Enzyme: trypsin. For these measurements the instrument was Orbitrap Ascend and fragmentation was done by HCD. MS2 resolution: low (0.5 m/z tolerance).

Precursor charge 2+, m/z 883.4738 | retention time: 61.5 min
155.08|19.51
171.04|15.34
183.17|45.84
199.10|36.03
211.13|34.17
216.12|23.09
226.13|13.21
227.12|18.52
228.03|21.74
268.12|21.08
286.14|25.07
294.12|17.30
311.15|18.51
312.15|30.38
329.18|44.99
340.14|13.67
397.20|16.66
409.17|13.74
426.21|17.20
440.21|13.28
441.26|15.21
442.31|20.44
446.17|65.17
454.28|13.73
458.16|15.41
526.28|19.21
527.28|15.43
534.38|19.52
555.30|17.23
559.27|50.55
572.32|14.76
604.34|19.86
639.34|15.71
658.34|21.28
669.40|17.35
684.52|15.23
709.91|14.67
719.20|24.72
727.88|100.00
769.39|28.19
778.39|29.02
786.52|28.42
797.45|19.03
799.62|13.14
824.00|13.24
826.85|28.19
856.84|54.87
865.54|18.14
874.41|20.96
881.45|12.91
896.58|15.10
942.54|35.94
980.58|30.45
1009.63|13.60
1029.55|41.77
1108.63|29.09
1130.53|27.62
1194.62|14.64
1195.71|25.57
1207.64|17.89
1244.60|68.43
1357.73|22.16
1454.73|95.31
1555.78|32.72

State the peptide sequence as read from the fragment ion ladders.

The uncharged mass of the precursor at m/z 883.4738 (2+) is 1764.933 Da.

The y ions, taken from the C-terminus, build up from water plus a proton (19.018):
y? 155.08: +136.06 = residues not identified by this step
y? 286.14: +131.06 = M
y? 446.17: +160.03 = C(+57.02)
y? 559.27: +113.10 = L/I
y? 658.34: +99.07 = V
y? 786.52: +128.18 = K/Q
y? 942.54: +156.02 = possibly R, or G + V
y? 1029.55: +87.01 = S
y? 1130.53: +100.98 = T
y? 1244.60: +114.07 = N
y? 1357.73: +113.13 = L/I
y? 1454.73: +97.00 = P
y? 1555.78: +101.05 = T
Subtracting the last y ion from MH+: 210.16 = possibly L/I + P

Take a proton (1.007) as the start and read the b series from the N-terminus:
b2 211.13: +210.12 = possibly L/I + P
b3 312.15: +101.02 = T
b4 409.17: +97.02 = P
b? 881.45: +472.28 = residues not identified by this step
b? 980.58: +99.13 = V
b? 1108.63: +128.05 = K/Q
b? 1207.64: +99.01 = V

The complement of y 942.54 lies 57.04 from b 881.45: G

What the steps support is <gap 210.12>TPLNTSGV(K/Q)VLC(+57.02)M<gap 136.06>; they leave the rest open. Mass does not tell L from I, so L stands for either.

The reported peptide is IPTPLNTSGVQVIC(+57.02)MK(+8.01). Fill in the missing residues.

- IP: calculated 210.137, observed 210.12
- K(+8.01): calculated 136.109, observed 136.06
The whole peptide comes to 1764.936 Da, against 1764.933 measured.

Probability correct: 0.99
Fragment ions:
- 155.08: y1
- 183.17: a2
- 211.13: b2
- 268.12: y2-H2O
- 286.14: y2
- 294.12: b3-H2O
- 312.15: b3
- 409.17: b4
- 446.17: y3
- 559.27: y4
- 658.34: y5
- 727.88: y13++
- 769.39: y6-NH3 or y14-H2O++
- 778.39: y14++
- 786.52: y6
- 826.85: y15++
- 874.41: prec-H2O++
- 881.45: b9
- 942.54: y8
- 980.58: b10
- 1029.55: y9
- 1108.63: b11
- 1130.53: y10
- 1207.64: b12
- 1244.60: y11
- 1357.73: y12
- 1454.73: y13
- 1555.78: y14